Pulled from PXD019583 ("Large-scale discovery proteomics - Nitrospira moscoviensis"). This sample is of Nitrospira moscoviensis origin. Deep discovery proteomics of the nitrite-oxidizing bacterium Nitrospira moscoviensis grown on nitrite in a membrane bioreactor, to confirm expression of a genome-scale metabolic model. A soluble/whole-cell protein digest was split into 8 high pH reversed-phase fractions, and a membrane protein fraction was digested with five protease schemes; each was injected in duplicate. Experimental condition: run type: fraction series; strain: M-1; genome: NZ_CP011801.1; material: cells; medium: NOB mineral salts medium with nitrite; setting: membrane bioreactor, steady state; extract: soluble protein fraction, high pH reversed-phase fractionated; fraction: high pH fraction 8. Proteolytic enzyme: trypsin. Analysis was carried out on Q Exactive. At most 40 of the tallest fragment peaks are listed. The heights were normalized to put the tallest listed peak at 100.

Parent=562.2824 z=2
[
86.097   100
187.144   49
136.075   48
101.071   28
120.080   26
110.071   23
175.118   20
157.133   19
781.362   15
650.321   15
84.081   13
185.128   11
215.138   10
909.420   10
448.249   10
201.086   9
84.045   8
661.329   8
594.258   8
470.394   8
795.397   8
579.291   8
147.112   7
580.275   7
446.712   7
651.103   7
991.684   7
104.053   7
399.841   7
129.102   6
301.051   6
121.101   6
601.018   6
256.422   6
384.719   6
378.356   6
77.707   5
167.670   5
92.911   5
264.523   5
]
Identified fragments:
ion	m/z
y1+	175.118
y4+	448.249
y5+	579.291
y6+	650.321
y7+	781.362
y8+	909.420
b2+	215.138
a2+	187.144
imm. Q-NH3	84.045
imm. L/I	86.097
imm. Q	101.071
imm. M	104.053
Best match: TLQMAMSSVR (prob. 0.99)
Mods: none
Share of listed intensity explained: 49%
Bonds covered: 6 of 9
Species: Nitrospira moscoviensis
Observed mass: 1122.550 Da
Residues the ladder does not order: T1-L2, S7-V9